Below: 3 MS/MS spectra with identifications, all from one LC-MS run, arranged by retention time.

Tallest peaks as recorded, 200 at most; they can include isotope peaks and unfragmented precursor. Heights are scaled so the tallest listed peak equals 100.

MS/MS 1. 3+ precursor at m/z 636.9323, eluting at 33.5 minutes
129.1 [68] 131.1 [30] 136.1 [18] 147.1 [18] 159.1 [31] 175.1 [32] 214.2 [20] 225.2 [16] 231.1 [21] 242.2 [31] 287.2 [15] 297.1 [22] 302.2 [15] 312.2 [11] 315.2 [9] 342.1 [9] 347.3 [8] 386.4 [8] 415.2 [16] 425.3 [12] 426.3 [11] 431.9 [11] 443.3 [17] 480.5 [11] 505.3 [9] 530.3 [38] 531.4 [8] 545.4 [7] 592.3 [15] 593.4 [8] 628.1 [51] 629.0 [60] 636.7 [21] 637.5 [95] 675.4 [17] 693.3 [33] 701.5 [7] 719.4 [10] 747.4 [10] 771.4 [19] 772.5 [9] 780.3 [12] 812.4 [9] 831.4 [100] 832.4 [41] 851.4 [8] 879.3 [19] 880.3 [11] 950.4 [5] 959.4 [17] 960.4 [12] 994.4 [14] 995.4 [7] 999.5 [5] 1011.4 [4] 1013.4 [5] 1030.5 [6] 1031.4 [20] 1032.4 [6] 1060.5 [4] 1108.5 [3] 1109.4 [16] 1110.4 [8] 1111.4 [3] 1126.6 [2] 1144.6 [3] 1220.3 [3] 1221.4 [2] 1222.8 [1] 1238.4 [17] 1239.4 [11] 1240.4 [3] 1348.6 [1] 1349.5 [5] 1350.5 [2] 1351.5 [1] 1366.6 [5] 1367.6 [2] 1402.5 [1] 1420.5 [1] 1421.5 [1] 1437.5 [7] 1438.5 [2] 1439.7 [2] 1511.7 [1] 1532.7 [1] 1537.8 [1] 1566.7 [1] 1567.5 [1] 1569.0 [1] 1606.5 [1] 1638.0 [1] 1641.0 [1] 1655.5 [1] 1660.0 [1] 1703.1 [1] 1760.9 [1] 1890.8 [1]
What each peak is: 175.1: y1 | 312.2: y2 | 415.2: y3 | 530.3: y4 | 693.3: y5 | 347.3: y5 2+ | 879.3: y6 | 994.4: y7 | 1109.4: y8 | 1238.4: y9 | 1366.6: y10 | 1437.5: y11 | 719.4: y11 2+ | 242.2: b2 | 1030.5: b9 | 1220.3: y9-H2O | 1349.5: y10-NH3 | 1013.4: b9-NH3 | 214.2: a2 | 315.2: a3 | 136.1: imm(Y) | 159.1: imm(W) | 531.4: y4 isotope | 880.3: y6 isotope | 995.4: y7 isotope | 1110.4: y8 isotope | 1221.4: y9-H2O isotope | 1239.4: y9 isotope | 1350.5: y10-NH3 isotope | 1367.6: y10 isotope | 1438.5: y11 isotope
Match: LQTEAQEDDWYDCHR (confidence 0.90)

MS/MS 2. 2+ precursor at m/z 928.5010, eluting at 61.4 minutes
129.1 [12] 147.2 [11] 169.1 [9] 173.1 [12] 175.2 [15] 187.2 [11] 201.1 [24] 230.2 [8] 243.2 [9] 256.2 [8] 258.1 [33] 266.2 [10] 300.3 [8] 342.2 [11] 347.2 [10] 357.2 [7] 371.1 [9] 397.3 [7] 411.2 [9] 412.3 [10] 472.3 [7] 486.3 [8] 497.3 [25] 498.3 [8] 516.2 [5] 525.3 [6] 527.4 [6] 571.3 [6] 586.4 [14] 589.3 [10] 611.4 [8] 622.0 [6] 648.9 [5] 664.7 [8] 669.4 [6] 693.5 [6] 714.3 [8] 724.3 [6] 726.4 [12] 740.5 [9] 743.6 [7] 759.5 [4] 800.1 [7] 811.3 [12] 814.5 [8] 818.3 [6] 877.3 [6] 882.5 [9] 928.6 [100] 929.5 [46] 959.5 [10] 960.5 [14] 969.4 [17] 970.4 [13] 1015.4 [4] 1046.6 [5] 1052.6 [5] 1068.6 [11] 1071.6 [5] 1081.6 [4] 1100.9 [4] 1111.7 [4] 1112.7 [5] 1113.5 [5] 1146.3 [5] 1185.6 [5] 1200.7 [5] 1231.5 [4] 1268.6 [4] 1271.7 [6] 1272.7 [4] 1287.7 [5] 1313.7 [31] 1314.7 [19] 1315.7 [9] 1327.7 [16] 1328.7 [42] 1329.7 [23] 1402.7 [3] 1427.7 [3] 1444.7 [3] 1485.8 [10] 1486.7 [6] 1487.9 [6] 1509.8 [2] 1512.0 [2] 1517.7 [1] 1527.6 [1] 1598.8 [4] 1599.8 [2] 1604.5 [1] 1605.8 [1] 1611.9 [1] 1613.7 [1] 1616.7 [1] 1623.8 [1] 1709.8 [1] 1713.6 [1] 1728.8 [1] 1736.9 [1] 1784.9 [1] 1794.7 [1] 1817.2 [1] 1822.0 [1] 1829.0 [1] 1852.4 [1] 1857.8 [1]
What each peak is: 147.2: y1 | 347.2: y3 | 1046.6: y9 | 1313.7: y12 | 1485.8: y14 | 743.6: y14 2+ | 1598.8: y15 | 800.1: y15 2+ | 258.1: b2 | 371.1: b3 | 472.3: b4 | 1509.8: b14 | 1709.8: b16 | 129.1: y1-H2O | 525.3: b5-H2O | 1605.8: b15-NH3 | 230.2: a2 | 1314.7: y12 isotope | 1486.7: y14 isotope | 1599.8: y15 isotope
Match: AWITAPVALREGEDLSK (confidence 0.98)

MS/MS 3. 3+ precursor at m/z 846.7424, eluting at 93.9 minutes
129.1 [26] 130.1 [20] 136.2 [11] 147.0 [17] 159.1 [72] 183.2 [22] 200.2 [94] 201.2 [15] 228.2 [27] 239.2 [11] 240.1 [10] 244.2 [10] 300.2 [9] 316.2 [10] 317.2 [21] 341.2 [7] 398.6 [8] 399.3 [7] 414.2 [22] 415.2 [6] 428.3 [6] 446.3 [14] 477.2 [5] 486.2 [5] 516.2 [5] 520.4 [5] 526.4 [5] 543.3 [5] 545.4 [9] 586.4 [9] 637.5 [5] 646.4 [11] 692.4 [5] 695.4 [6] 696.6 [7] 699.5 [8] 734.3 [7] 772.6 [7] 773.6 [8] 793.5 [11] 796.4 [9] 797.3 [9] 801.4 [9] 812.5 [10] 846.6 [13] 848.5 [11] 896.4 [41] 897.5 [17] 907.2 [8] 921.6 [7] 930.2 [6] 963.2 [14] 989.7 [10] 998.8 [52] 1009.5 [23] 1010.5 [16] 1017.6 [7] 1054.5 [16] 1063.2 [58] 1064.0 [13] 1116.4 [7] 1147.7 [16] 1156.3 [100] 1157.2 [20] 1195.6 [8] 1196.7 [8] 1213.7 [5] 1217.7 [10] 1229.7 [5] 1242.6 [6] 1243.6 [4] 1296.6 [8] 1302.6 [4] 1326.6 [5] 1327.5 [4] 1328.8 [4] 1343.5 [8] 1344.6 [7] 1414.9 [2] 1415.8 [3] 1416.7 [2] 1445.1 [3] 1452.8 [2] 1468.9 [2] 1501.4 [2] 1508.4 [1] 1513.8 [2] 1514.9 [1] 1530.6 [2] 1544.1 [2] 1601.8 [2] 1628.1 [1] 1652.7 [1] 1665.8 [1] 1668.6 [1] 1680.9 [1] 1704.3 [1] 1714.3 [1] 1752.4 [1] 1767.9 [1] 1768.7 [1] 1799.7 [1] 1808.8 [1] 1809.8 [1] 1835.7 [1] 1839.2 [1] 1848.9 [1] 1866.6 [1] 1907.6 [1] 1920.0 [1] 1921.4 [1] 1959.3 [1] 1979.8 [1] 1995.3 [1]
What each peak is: 147.0: y1 | 317.2: y3 | 446.3: y4 | 545.4: y5 | 646.4: y6 | 793.5: y7 | 896.4: y8 | 1009.5: y9 | 1195.6: y10 | 1296.6: y11 | 963.2: y16 2+ | 998.8: y17 2+ | 1063.2: y18 2+ | 1156.3: y19 2+ | 228.2: b2 | 414.2: b3 | 543.3: b4 | 1242.6: b10 | 1343.5: b11 | 129.1: y1-H2O | 300.2: y3-NH3 | 428.3: y4-H2O | 989.7: y17-H2O 2+ | 1326.6: b11-NH3 | 200.2: a2 | 586.4: a5 | 1054.5: y18-NH3 2+ or y18-H2O 2+ | 159.1: imm(W) | 415.2: b3 isotope | 897.5: y8 isotope | 1010.5: y9 isotope | 1243.6: b10 isotope | 1327.5: b11-NH3 isotope | 1344.6: b11 isotope
Match: NLWEANDRNETWLCFTVEGIK (confidence 0.90)

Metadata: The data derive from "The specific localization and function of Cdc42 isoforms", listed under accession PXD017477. The sample is from Homo sapiens. Experimental condition: strain: HEK; material: cell lysate; extract: GFP-Trap immunoprecipitation, on-bead trypsin/LysC digest; time: 2 days after transfection. Peptides were generated by digestion with trypsin. Peptides were fragmented with HCD and the spectra were recorded on Orbitrap Fusion. Fragment tolerance: 0.5 m/z.